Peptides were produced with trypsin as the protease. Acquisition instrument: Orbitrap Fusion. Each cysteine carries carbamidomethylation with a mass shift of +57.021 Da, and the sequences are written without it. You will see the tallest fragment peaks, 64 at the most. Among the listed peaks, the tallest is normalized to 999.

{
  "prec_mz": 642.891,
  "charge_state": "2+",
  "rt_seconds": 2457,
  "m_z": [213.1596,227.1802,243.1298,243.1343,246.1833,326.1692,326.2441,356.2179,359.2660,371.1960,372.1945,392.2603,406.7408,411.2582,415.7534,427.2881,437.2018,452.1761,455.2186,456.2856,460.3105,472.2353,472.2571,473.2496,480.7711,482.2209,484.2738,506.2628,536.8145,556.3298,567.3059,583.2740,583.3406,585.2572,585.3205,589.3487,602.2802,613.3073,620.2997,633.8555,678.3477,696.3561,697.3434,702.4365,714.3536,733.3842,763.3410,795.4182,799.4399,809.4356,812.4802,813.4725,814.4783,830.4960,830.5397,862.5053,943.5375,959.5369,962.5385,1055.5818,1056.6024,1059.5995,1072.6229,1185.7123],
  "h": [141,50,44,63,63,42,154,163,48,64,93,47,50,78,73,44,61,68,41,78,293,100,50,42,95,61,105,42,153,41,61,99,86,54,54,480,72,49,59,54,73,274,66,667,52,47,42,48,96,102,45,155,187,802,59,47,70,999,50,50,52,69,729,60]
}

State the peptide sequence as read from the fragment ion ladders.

Precursor (2+) at m/z 642.891: neutral mass 1283.767 Da.

The y ladder begins at 19.018 (water plus a proton) and is read from the C-terminus:
y2 246.1833: +227.1655 = a gap that could be K + V
y3 359.2660: +113.0827 = L/I
y4 460.3105: +101.0445 = T
y5 589.3487: +129.0382 = E
y6 702.4365: +113.0878 = L/I
y7 830.4960: +128.0595 = Q
y8 959.5369: +129.0409 = E
y9 1072.6229: +113.0860 = L/I
y10 1185.7123: +113.0894 = L/I
The gap from the last y ion to the whole peptide (MH+) is 99.06, which corresponds to V

We read the b series from the N-terminus, starting from a proton (1.007):
b2 213.1596: +212.1523 = a gap that could be L/I + V
b3 326.2441: +113.0845 = L/I
b5 583.3406: +257.0965 = a gap that could be A + W, or C(+57.02) + P, or E + Q

Combined: VLLEQLETL{227.1655}. These steps give only the mass of each gap. Each L may be isoleucine.

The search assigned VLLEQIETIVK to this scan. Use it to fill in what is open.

VK accounts for the 227.1655 gap (calc. 227.163).
Its calculated mass is 1283.770 Da, and the precursor gives 1283.767.

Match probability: 99%
Assignments: {"b2": 213.1596, "int LE": 243.1343, "y2": 246.1833, "b3": 326.2441, "int LLE": 356.2179, "y3": 359.2660, "y7-H2O 2+": 406.7408, "y7 2+": 415.7534, "y4": 460.3105, "int LLEQ": 484.2738, "y9 2+": 536.8145, "b5": 583.3406, "y5": 589.3487, "y6": 702.4365, "y7-H2O": 812.4802, "y7-NH3": 813.4725, "y7": 830.4960, "y8": 959.5369, "y9-NH3": 1055.5818, "y9": 1072.6229, "y10": 1185.7123}